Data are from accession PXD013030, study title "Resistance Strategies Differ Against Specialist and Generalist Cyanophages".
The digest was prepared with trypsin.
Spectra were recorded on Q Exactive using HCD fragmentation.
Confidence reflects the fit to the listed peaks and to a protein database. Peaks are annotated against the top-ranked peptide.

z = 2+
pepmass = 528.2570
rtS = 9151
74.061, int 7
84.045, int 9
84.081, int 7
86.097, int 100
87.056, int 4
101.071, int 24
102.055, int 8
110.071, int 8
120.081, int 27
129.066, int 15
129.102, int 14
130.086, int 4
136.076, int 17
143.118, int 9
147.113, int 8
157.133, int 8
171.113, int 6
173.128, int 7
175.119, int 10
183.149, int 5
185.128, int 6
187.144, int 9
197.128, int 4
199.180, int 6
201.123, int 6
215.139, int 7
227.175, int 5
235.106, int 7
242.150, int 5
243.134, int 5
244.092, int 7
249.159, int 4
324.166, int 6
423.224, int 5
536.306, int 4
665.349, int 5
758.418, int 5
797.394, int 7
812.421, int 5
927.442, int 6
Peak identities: y1 (147.113), y3 (423.224), y4 (536.306), y5 (665.349), y6 (812.421), y7 (927.442), b2 (129.066), b3 (244.092), y1-H2O (129.102), y1-NH3 (130.086), a2 (101.071), EL-CO internal (215.139), EL internal (243.134), immonium E-H2O (84.045), immonium K-NH3 (84.081), immonium L/I (86.097), immonium E (102.055), immonium F (120.081)
Peptide: GADFELFEK, near certain
Modifications: none
Mass error: +2.2 ppm
Intensity explained: 63%
Cleavages seen: 6 of 8
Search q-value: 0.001
Specificity: one end was not made by the enzyme
Stretches of unproven order: G1-A2, F7-E8